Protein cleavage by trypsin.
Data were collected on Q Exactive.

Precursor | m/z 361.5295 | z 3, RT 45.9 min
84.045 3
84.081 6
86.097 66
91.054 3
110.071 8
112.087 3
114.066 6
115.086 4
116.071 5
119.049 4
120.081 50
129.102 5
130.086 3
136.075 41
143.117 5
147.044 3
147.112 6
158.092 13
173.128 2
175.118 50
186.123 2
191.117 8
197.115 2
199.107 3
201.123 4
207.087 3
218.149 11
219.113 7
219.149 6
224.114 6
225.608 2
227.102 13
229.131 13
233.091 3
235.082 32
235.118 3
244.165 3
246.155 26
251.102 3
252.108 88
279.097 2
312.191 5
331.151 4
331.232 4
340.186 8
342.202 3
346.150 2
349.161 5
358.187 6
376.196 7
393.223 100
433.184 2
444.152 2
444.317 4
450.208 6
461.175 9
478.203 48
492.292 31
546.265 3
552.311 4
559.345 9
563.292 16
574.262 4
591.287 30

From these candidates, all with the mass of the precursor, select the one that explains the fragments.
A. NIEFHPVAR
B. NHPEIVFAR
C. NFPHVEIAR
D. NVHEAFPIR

B
The b and y ion matches total 2 for A, 9 for B, 2 for C and 1 for D.

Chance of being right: 99%
Marked peaks: 175.118 = y1; 246.155 = y2; 393.223 = y3; 197.115 = y3^2; 492.292 = y4; 252.108 = b2; 349.161 = b3; 478.203 = b4; 591.287 = b5; 158.092 = y1-17; 229.131 = y2-17; 376.196 = y3-17; 235.082 = b2-17; 331.151 = b3-18; 461.175 = b4-17; 574.262 = b5-17; 224.114 = a2; 450.208 = a4; 563.292 = a5; 191.117 = int(FA-28); 199.107 = int(PE-28); 219.113 = int(FA); 227.102 = int(PE); 235.118 = int(HP); 340.186 = int(PEI); 342.202 = int(EIV); 84.045 = immonium E-18; 86.097 = immonium L/I; 110.071 = immonium H; 112.087 = immonium R-17; 120.081 = immonium F